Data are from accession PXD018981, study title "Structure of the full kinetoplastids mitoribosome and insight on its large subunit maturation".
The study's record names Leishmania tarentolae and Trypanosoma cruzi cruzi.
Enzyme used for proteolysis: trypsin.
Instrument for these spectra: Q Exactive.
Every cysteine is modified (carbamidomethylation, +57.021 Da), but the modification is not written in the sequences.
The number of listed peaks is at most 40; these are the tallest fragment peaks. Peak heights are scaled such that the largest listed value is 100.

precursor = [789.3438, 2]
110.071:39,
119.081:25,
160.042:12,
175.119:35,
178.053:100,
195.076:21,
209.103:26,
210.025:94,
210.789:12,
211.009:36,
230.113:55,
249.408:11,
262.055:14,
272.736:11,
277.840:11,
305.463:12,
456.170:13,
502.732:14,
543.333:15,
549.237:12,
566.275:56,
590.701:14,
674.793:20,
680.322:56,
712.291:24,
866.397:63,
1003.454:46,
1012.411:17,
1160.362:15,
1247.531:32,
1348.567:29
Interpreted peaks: 110.071 (immonium H), 175.119 (y1), 230.113 (b2), 566.275 (y4), 674.793 (y10++), 680.322 (y5), 712.291 (b6), 866.397 (y6), 1003.454 (y7), 1012.411 (b8), 1247.531 (y9), 1348.567 (y10)
Peptide call: TQTDEHWNPYMR - high, 99%
PTMs: none
Elemental formula: C68H96N20O22S
Calculated monoisotopic mass: 1576.6729 Da
Intensity explained: 50%
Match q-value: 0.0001
Observed mass: 1576.673 Da